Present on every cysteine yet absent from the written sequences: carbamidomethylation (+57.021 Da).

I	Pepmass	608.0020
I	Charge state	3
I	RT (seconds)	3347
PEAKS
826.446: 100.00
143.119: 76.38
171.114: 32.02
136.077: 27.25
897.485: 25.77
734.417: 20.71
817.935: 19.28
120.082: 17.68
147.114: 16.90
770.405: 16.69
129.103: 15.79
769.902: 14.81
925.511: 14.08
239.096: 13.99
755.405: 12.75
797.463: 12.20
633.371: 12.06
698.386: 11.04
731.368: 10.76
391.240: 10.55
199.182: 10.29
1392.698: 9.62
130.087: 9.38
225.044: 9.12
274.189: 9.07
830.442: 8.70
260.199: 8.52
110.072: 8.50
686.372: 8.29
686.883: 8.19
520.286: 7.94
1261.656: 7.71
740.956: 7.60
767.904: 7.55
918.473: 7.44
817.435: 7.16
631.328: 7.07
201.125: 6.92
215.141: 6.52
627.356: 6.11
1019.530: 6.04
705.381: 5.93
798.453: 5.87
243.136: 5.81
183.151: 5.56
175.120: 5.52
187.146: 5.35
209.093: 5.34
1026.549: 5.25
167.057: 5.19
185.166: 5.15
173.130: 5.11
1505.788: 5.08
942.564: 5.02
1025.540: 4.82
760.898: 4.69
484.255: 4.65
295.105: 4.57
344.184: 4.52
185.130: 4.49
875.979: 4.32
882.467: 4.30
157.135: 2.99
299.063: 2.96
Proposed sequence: AVLEREVQYTLEMIK
P(correct): 99%
Molecular formula: C81H136N20O25S | Calculated mass: 1820.9706 Da | Mass error: +7.4 ppm | Explained intensity: 66% | Order taken from the database: R5-E6
Interpreted peaks: 147.114 [y1] | 260.199 [y2] | 391.240 [y3] | 520.286 [y4] | 633.371 [y5] | 734.417 [y6] | 897.485 [y7] | 1025.540 [y8] | 705.381 [y11^2+] | 769.902 [y12^2+] | 826.446 [y13^2+] | 875.979 [y14^2+] | 171.114 [b2] | 698.386 [b6] | 797.463 [b7] | 925.511 [b8] | 129.103 [y1-H2O] | 130.087 [y1-NH3] | 760.898 [y12-H2O^2+] | 817.435 [y13-H2O^2+] | 817.935 [y13-NH3^2+] | 143.119 [a2] | 187.146 [int TL-CO] | 215.141 [int TL] | 243.136 [int LE] | 344.184 [int TLE] | 136.077 [Imm-Y] | 770.405 [y12^2+ isotope] | 1026.549 [y8 isotope]

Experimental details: The sample was sourced from Homo sapiens. Enzyme: trypsin. Spectra were acquired by HCD fragmentation.